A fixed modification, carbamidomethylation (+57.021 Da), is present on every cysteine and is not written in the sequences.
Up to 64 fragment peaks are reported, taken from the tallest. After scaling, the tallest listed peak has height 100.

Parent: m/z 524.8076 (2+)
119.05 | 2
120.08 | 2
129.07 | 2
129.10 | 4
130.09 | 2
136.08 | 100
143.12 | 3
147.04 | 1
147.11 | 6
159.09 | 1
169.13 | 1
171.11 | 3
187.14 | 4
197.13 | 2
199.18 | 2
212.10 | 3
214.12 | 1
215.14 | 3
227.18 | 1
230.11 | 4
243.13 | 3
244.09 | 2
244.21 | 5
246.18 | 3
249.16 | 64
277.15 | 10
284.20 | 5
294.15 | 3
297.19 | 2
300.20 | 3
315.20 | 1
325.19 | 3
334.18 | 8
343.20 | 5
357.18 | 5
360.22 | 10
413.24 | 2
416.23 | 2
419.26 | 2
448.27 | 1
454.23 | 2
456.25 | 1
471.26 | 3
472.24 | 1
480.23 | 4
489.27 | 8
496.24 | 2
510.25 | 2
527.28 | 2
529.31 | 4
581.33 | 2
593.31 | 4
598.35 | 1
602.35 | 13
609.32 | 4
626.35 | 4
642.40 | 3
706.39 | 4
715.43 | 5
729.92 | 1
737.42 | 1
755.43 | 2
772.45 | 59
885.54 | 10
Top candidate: YLGLLENVK
Conf.: 99%
Modifications: none; Calculated monoisotopic mass: 1047.5964 Da; Error: +4.0 ppm; Intensity explained: 80%; Bond coverage: 8 of 8; Observed mass: 1047.601 Da; Residues whose order the peaks leave open: none
Peak identities: y1-18 at 129.10; y1-17 at 130.09; immonium Y at 136.08; internal-LG-28 at 143.12; y1 at 147.11; internal-LG at 171.11; internal-LL-28 at 199.18; internal-NV at 214.12; internal-LE-28 at 215.14; internal-LL at 227.18; internal-LE at 243.13; internal-EN at 244.09; y2 at 246.18; a2 at 249.16; b2 at 277.15; internal-LGL at 284.20; b3 at 334.18; y3-17 at 343.20; internal-LEN at 357.18; y3 at 360.22; internal-GLLE at 413.24; internal-LENV at 456.25; y4-18 at 471.26; y4-17 at 472.24; y4 at 489.27; y5 at 602.35; y6 at 715.43; y7-17 at 755.43; y7 at 772.45; y8 at 885.54

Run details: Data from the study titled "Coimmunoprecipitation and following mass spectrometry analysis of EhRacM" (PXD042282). This one is from Entamoeba histolytica HM-1:IMSS. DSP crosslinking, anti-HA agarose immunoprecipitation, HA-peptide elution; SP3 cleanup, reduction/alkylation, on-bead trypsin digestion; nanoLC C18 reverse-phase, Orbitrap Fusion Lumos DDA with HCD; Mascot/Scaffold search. The sample: strain: HM-1:IMSS; material: trophozoites; genotype: empty vector (pEhEx-HA mock); treatment: DSP crosslinking; medium: BIS medium; extract: anti-HA co-immunoprecipitation eluate. Proteins were subjected to digestion with trypsin. Instrument of acquisition: Orbitrap Fusion Lumos.